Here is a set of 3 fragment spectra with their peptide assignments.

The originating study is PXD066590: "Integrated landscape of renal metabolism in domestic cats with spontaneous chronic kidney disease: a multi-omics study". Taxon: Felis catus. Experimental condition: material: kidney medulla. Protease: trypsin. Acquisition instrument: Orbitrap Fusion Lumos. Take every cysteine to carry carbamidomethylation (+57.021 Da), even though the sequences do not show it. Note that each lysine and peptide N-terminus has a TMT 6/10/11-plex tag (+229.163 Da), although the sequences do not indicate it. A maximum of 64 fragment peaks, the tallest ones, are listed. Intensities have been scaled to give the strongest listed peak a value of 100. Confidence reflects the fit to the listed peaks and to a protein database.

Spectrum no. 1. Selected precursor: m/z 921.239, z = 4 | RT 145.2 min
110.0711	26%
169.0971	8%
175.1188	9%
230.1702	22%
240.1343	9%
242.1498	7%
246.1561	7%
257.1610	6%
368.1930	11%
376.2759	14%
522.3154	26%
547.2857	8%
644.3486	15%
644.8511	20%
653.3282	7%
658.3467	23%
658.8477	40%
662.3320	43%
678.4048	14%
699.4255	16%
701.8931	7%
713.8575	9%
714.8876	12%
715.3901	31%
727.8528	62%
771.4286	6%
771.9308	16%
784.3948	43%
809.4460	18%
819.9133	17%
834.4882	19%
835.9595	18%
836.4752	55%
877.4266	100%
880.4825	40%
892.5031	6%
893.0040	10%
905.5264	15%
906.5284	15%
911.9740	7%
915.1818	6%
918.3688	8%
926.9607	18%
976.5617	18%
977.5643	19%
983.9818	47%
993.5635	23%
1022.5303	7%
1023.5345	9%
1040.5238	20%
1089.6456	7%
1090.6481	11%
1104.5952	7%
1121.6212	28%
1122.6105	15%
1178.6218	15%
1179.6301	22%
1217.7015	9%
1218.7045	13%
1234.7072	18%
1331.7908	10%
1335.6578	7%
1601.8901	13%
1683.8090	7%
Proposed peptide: LQVEHPCTEMIADVNLPAAQLQIAMGVPLHR as its M+1 isotope - 99%
Bond coverage: 19 of 30
Protein: acetyl-CoA carboxylase (ACACB, A0ABI8AE72)
Measured neutral mass: 3680.927 Da (M+1 peak)
Order taken from the database: L1-E4, P6-C7, T8-E9, P17-Q20, G26-V27, P28-H30
Matched peaks:
110.0711	26% [imm. H]
169.0971	8% [int. PA]
175.1188	9% [y1+]
230.1702	22% [cleaved tag]
240.1343	9% [int. PAA]
242.1498	7% [int. QL]
246.1561	7% [unknown]
257.1610	6% [unknown]
368.1930	11% [int. PAAQ]
376.2759	14% [unknown]
522.3154	26% [y4+]
547.2857	8% [b7++]
644.3486	15% [unknown]
644.8511	20% [unknown]
653.3282	7% [b9-H2O++]
658.3467	23% [unknown]
658.8477	40% [unknown]
662.3320	43% [b9++]
678.4048	14% [y6+]
699.4255	16% [b4+]
701.8931	7% [unknown]
713.8575	9% [unknown]
714.8876	12% [unknown]
715.3901	31% [unknown]
727.8528	62% [b10++]
771.4286	6% [unknown]
771.9308	16% [unknown]
784.3948	43% [b11++]
809.4460	18% [y7+]
819.9133	17% [b12++]
834.4882	19% [unknown]
835.9595	18% [unknown]
836.4752	55% [b5+]
877.4266	100% [b13++]
880.4825	40% [y8+]
892.5031	6% [unknown]
893.0040	10% [unknown]
905.5264	15% [unknown]
906.5284	15% [unknown]
911.9740	7% [unknown]
915.1818	6% [unknown]
918.3688	8% [unknown]
926.9607	18% [b14++]
976.5617	18% [unknown]
977.5643	19% [unknown]
983.9818	47% [b15++]
993.5635	23% [y9+]
1022.5303	7% [unknown]
1023.5345	9% [unknown]
1040.5238	20% [b16++]
1089.6456	7% [unknown]
1090.6481	11% [unknown]
1104.5952	7% [y10-NH3+]
1121.6212	28% [y10+]
1122.6105	15% [unknown]
1178.6218	15% [unknown]
1179.6301	22% [unknown]
1217.7015	9% [unknown]
1218.7045	13% [unknown]
1234.7072	18% [y11+]
1331.7908	10% [unknown]
1335.6578	7% [unknown]
1601.8901	13% [y15+]
1683.8090	7% [unknown]

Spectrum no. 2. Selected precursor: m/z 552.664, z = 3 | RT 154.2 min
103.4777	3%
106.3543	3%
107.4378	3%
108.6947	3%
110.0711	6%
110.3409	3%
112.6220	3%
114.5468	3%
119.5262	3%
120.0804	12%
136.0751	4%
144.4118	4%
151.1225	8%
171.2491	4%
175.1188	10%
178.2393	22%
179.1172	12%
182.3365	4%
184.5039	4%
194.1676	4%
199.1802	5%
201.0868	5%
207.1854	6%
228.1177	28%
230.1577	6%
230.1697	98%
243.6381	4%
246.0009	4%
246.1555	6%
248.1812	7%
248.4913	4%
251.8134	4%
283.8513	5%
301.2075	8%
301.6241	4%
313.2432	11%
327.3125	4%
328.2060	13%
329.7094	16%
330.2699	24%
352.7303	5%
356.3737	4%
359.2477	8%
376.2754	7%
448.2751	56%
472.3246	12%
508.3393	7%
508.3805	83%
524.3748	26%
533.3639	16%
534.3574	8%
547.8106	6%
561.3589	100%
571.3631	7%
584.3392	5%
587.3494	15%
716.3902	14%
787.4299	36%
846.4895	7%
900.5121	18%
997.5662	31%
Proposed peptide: AFIPPLAEDLLAR as its M+1 isotope - 99%
Bond coverage: 11 of 12
Protein: ArfGAP with RhoGAP domain, ankyrin repeat and PH domain 1 (ARAP1, A0ABI7ZJL3)
Measured neutral mass: 1654.970 Da (M+1 peak)
Order taken from the database: none
Matched peaks:
103.4777	3% [unknown]
106.3543	3% [unknown]
107.4378	3% [unknown]
108.6947	3% [unknown]
110.0711	6% [unknown]
110.3409	3% [unknown]
112.6220	3% [unknown]
114.5468	3% [unknown]
119.5262	3% [unknown]
120.0804	12% [imm. F]
136.0751	4% [unknown]
144.4118	4% [unknown]
151.1225	8% [unknown]
171.2491	4% [unknown]
175.1188	10% [y1+]
178.2393	22% [unknown]
179.1172	12% [unknown]
182.3365	4% [unknown]
184.5039	4% [unknown]
194.1676	4% [unknown]
199.1802	5% [unknown]
201.0868	5% [unknown]
207.1854	6% [unknown]
228.1177	28% [unknown]
230.1577	6% [unknown]
230.1697	98% [cleaved tag]
243.6381	4% [unknown]
246.0009	4% [unknown]
246.1555	6% [y2+]
248.1812	7% [unknown]
248.4913	4% [unknown]
251.8134	4% [unknown]
283.8513	5% [unknown]
301.2075	8% [b1+]
301.6241	4% [unknown]
313.2432	11% [unknown]
327.3125	4% [unknown]
328.2060	13% [unknown]
329.7094	16% [unknown]
330.2699	24% [unknown]
352.7303	5% [unknown]
356.3737	4% [unknown]
359.2477	8% [unknown]
376.2754	7% [unknown]
448.2751	56% [b2+]
472.3246	12% [y4+]
508.3393	7% [unknown]
508.3805	83% [unknown]
524.3748	26% [unknown]
533.3639	16% [a3+]
534.3574	8% [unknown]
547.8106	6% [y10++]
561.3589	100% [b3+]
571.3631	7% [unknown]
584.3392	5% [unknown]
587.3494	15% [y5+]
716.3902	14% [y6+]
787.4299	36% [y7+]
846.4895	7% [unknown]
900.5121	18% [y8+]
997.5662	31% [y9+]

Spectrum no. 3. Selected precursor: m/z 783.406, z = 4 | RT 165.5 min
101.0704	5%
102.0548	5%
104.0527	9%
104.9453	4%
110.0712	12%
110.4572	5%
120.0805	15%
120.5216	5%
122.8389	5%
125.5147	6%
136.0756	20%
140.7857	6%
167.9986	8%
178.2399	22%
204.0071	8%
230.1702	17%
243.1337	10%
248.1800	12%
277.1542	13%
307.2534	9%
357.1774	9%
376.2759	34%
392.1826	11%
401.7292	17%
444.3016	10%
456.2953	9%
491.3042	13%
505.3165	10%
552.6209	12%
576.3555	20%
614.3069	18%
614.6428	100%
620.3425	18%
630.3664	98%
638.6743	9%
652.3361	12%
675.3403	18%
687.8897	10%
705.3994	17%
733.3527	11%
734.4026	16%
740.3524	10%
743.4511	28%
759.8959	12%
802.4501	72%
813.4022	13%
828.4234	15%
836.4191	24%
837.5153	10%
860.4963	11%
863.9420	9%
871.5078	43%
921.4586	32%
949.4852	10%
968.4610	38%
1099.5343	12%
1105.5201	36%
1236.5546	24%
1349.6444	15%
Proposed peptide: TLADLQLEYLDLYLMHWPYAFER as its M+1 isotope - 90%
Bond coverage: 9 of 22
Protein: Aldo-keto reductase family 1 member A1 (AKR1A1, A0ABI8A098)
Measured neutral mass: 3129.595 Da (M+1 peak)
Order taken from the database: T1-L2, A3-D4, L7-D11, L12-Y13, W17-R23
Matched peaks:
101.0704	5% [imm. Q]
102.0548	5% [imm. E]
104.0527	9% [imm. M]
104.9453	4% [unknown]
110.0712	12% [imm. H]
110.4572	5% [unknown]
120.0805	15% [imm. F]
120.5216	5% [unknown]
122.8389	5% [unknown]
125.5147	6% [unknown]
136.0756	20% [imm. Y]
140.7857	6% [unknown]
167.9986	8% [unknown]
178.2399	22% [unknown]
204.0071	8% [unknown]
230.1702	17% [cleaved tag]
243.1337	10% [unknown]
248.1800	12% [unknown]
277.1542	13% [unknown]
307.2534	9% [unknown]
357.1774	9% [int. DLQ]
376.2759	34% [unknown]
392.1826	11% [int. YLD]
401.7292	17% [unknown]
444.3016	10% [b2+]
456.2953	9% [unknown]
491.3042	13% [unknown]
505.3165	10% [unknown]
552.6209	12% [unknown]
576.3555	20% [unknown]
614.3069	18% [unknown]
614.6428	100% [unknown]
620.3425	18% [unknown]
630.3664	98% [b4+]
638.6743	9% [unknown]
652.3361	12% [unknown]
675.3403	18% [unknown]
687.8897	10% [unknown]
705.3994	17% [unknown]
733.3527	11% [unknown]
734.4026	16% [unknown]
740.3524	10% [unknown]
743.4511	28% [b5+]
759.8959	12% [unknown]
802.4501	72% [unknown]
813.4022	13% [y12++]
828.4234	15% [unknown]
836.4191	24% [unknown]
837.5153	10% [unknown]
860.4963	11% [unknown]
863.9420	9% [unknown]
871.5078	43% [b6+]
921.4586	32% [unknown]
949.4852	10% [unknown]
968.4610	38% [y7+]
1099.5343	12% [unknown]
1105.5201	36% [y8+]
1236.5546	24% [y9+]
1349.6444	15% [y10+]